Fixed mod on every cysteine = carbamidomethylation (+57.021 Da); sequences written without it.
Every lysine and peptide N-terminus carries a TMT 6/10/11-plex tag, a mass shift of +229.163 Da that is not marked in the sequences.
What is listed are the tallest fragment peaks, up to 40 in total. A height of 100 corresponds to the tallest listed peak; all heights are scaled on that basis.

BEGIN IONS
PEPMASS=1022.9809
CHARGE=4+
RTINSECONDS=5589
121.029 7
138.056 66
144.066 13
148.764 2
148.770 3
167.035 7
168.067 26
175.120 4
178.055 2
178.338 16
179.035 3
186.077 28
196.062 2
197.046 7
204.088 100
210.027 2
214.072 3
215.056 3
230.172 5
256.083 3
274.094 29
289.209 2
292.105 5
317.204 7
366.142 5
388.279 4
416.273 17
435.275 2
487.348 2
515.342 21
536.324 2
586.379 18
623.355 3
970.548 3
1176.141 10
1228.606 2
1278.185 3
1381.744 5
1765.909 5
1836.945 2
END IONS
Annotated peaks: -
Candidate sequences: no peptide assigned
Neutral mass: 4087.894 Da

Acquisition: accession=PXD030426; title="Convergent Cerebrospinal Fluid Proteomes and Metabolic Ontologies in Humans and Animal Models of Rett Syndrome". The study's record names Homo sapiens and Rattus norvegicus. The study compares proteomes of wild type and Mecp2 knockout rat cortex, hippocampus and cerebrospinal fluid at postnatal day 25, cerebrospinal fluid of Rett syndrome patients before and after recombinant IGF-1 treatment, and LUHMES neurons carrying Mecp2 knockout or disease-associated point mutations. Tissue and cell samples were TMT-labelled; cerebrospinal fluid was measured label-free. Only two TMT pooled runs are deposited here. Peptides were produced with trypsin as the protease. Acquisition details: instrument Orbitrap Fusion Lumos, fragmentation HCD.